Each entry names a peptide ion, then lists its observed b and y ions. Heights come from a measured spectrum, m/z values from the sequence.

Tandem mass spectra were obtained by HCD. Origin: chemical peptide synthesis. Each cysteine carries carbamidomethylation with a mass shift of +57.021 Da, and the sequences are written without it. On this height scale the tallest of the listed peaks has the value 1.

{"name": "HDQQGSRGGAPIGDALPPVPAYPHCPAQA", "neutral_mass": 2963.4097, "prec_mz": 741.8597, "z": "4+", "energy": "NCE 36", "moz": [218.114,253.093,289.151,364.504,381.152,386.203,433.697,459.548,462.208,497.726,509.210,546.234,546.253,556.253,602.794,631.305,683.293,688.819,702.840,724.337,759.382,780.346,780.879,809.365,829.406,866.386,923.408,943.409,994.445,1014.446,1111.499,1141.569,1204.582,1210.567,1307.620,1376.630,1404.673,1447.667,1560.751], "RelativeIntensity": [0.07,0.27,0.02,0.01,0.03,0.13,0.01,0.01,0.02,0.34,0.04,0.18,0.18,0.04,0.16,0.07,0.06,1.00,0.16,0.76,0.01,0.20,0.19,0.02,0.02,0.01,0.03,0.03,0.13,0.01,0.19,0.01,0.01,0.01,0.03,0.04,0.04,0.03,0.03], "label": ["y(2)","b(2)","y(3)","b(11)³⁺","b(3)","y(4)","b(8)²⁺","b(14)³⁺","b(9)²⁺","b(10)²⁺","b(4)","y(5)","b(11)²⁺","y(10)²⁺","b(12)²⁺","b(13)²⁺","y(6)","b(14)²⁺","y(13)²⁺","b(15)²⁺","y(14)²⁺","y(7)","b(16)²⁺","b(7)","b(17)²⁺","b(8)","b(9)","y(8)","b(10)","y(9)","y(10)","b(23)²⁺","b(12)","y(11)","y(12)","b(14)","y(13)","b(15)","b(16)"]}

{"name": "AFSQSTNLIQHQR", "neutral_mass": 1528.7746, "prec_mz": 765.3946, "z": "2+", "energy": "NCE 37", "moz": [175.119,219.113,303.178,306.145,440.236,568.295,681.379,794.463,908.506,1009.554,1096.586,1311.676], "RelativeIntensity": [0.29,0.65,0.37,0.08,0.51,0.85,0.68,0.38,0.46,0.62,1.00,0.27], "label": ["y(1)","b(2)","y(2)","b(3)","y(3)","y(4)","y(5)","y(6)","y(7)","y(8)","y(9)","y(11)"]}

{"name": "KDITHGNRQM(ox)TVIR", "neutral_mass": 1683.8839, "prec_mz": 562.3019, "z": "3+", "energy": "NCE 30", "moz": [175.119,244.129,288.203,357.213,458.261,460.261,461.746,517.282,545.793,595.320,614.322,664.846,699.351,721.388,755.893,763.413,778.902], "RelativeIntensity": [0.24,0.14,0.02,0.10,0.06,0.05,0.03,0.05,0.44,0.08,0.56,0.63,0.13,0.59,0.15,0.04,1.00], "label": ["y(1)","b(2)","y(2)","b(3)","b(4)","y(7)²⁺","b(8)²⁺","y(8)²⁺","y(9)²⁺","b(5)","y(10)²⁺","y(11)²⁺","b(12)²⁺","y(12)²⁺","b(13)²⁺","y(6)","y(13)²⁺"]}

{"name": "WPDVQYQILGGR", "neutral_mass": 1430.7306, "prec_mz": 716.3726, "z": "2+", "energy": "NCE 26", "moz": [175.119,232.140,284.139,289.162,399.166,402.246,467.759,498.235,515.330,517.293,623.333,626.293,643.389,789.357,806.452,934.510,1030.499,1033.579,1143.583,1148.606,1245.659], "RelativeIntensity": [0.02,0.07,0.12,0.38,0.12,0.28,0.03,0.16,0.21,0.01,1.00,0.08,0.30,0.04,0.57,0.59,0.05,0.28,0.04,0.37,0.39], "label": ["y(1)","y(2)","b(2)","y(3)","b(3)","y(4)","y(8)²⁺","b(4)","y(5)","y(9)²⁺","y(11)²⁺","b(5)","y(6)","b(6)","y(7)","y(8)","b(8)","y(9)","b(9)","y(10)","y(11)"]}